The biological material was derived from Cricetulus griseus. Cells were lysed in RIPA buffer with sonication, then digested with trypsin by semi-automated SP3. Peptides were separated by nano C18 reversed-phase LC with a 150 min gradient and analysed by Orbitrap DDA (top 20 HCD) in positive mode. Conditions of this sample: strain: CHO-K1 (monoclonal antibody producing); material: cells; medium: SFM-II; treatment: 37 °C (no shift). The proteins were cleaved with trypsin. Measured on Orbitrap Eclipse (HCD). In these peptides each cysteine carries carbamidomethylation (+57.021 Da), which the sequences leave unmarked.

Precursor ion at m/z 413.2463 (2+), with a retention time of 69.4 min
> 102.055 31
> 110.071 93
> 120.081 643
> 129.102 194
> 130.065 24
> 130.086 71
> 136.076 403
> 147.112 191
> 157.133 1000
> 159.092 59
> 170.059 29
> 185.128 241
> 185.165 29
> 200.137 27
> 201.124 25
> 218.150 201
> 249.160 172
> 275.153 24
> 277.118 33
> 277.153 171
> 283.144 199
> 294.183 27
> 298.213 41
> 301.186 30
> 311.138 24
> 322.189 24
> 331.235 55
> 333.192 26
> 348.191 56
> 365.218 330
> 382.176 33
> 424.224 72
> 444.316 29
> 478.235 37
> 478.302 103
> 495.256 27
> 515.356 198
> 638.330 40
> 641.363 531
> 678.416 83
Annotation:
147.112  y(1)
218.150  y(2)
331.235  y(3)
444.316  y(4)
515.356  y(5)
678.416  y(6)
311.138  b(2)
382.176  b(3)
495.256  b(4)
129.102  y(1)-H2O
130.086  y(1)-NH3
200.137  y(2)-H2O
201.124  y(2)-NH3
283.144  a(2)
298.213  internal-ALL
348.191  internal-YAL
120.081  Imm-F
136.076  Imm-Y
Potential peptides:
1. FYALLAK | 0.99
Calculated mass: 824.4796 Da; Backbone bonds with an ion: 6 of 6; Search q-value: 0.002; Residues the ladder does not order: none